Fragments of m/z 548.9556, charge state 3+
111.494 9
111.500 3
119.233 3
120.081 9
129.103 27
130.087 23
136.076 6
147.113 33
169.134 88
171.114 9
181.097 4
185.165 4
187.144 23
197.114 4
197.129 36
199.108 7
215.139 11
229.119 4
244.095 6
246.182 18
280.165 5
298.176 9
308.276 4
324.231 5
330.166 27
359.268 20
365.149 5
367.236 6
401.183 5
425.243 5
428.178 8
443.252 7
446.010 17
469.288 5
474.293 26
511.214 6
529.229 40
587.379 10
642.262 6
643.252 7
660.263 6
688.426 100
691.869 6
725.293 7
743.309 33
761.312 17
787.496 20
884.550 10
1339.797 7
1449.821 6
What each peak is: y1 = 147.113 | y2 = 246.182 | y3 = 359.268 | y4 = 474.293 | y5 = 587.379 | y6 = 688.426 | y7 = 787.496 | y8 = 884.550 | b2 = 199.108 | b5 = 529.229 | b6 = 660.263 | b7 = 761.312 | y1-H2O = 129.103 | y1-NH3 = 130.087 | b2-H2O = 181.097 | b5-H2O = 511.214 | b6-H2O = 642.262 | b7-H2O = 743.309 | a2 = 171.114 | PV-CO internal = 169.134 | TI-CO internal = 187.144 | PV internal = 197.129 | TI internal = 215.139 | ID internal = 229.119 | NE internal = 244.095 | TPV-H2O internal = 280.165 | TPV internal = 298.176 | TID internal = 330.166 | PSNE internal = 428.178 | TIDL internal = 443.252
Leading candidate: TPSNEMTPVTIDLVK - high, 99%
PTMs: none; Elemental formula: C71H121N17O25S; Calculated monoisotopic mass: 1643.8440 Da; Mass error: +0.6 ppm; Intensity explained: 84%; Backbone bonds with an ion: 11 of 14; Protein match: PAX3- and PAX7-binding protein 1 (PAXBP1, Q9Y5B6); Position in protein: 378-392; Taxon: Homo sapiens; Neutral mass: 1643.845 Da; Residues whose order the peaks leave open: T1-P2, S3-E5

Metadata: The material is from Homo sapiens. Proteins were digested with trypsin. The fragmentation method was HCD.